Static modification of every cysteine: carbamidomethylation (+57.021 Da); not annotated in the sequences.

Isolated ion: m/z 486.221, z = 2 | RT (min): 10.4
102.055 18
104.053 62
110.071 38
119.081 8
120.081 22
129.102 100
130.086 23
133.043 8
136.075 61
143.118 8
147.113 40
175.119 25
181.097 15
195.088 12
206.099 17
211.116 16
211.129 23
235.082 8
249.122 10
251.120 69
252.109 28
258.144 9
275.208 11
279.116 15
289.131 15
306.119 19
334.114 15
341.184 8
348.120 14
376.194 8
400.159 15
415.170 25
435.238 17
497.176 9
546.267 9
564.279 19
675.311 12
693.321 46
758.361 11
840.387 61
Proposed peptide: MFEECKK
Match probability: 0.99
PTMs: only the fixed ones; Cleavages seen: 6 of 6; Measured neutral mass: 970.427 Da; Order not shown by the fragments: none
Annotated peaks: 102.055 E immonium; 104.053 M immonium; 120.081 F immonium; 129.102 y(1)-H2O; 130.086 y(1)-NH3; 133.043 C(cam) immonium; 147.113 y(1); 251.120 a(2); 275.208 y(2); 279.116 b(2); 289.131 int. CK; 435.238 y(3); 546.267 y(4)-H2O; 564.279 y(4); 675.311 y(5)-H2O; 693.321 y(5); 840.387 y(6)

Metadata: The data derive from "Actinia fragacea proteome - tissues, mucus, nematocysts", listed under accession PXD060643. The sample comes from Actinia fragacea. Proteins were digested with trypsin. The instrument used was Q Exactive HF.